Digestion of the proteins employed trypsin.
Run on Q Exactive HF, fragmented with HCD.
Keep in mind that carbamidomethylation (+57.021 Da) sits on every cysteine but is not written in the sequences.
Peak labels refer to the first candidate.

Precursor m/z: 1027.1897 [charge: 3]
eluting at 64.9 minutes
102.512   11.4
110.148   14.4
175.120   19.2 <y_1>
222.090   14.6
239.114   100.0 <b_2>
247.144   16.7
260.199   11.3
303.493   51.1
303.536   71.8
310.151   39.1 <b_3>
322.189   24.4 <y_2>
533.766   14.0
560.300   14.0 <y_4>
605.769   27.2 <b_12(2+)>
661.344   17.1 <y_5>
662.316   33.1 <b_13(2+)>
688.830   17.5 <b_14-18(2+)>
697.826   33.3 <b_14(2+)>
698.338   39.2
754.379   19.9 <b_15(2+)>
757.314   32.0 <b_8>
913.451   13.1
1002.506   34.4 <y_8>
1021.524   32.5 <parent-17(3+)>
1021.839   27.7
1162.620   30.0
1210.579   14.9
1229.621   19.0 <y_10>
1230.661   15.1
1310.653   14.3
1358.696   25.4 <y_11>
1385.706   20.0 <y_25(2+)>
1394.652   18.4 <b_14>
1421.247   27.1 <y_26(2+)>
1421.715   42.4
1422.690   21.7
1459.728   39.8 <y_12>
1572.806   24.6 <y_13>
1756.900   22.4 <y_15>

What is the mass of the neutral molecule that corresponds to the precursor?
Multiplying (m/z − 1.00728) by 3 gives a neutral mass of 3078.547 Da.

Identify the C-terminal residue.
Arginine [R].

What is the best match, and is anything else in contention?
* THASDTGSPEVQIAILTENINNLTTHFR, confident

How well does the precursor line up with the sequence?
The error is +3.3 ppm relative to the theoretical m/z of 1027.1863.

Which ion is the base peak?
That's b_2 at m/z 239.114, in other words the first 2 residues (TH), charge 1+.

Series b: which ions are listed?
b2, b3, b8, b12, b13, b14 and b15.

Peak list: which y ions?
y1, y2, y4, y5, y8, y10, y11, y12, y13, y15, y25 and y26.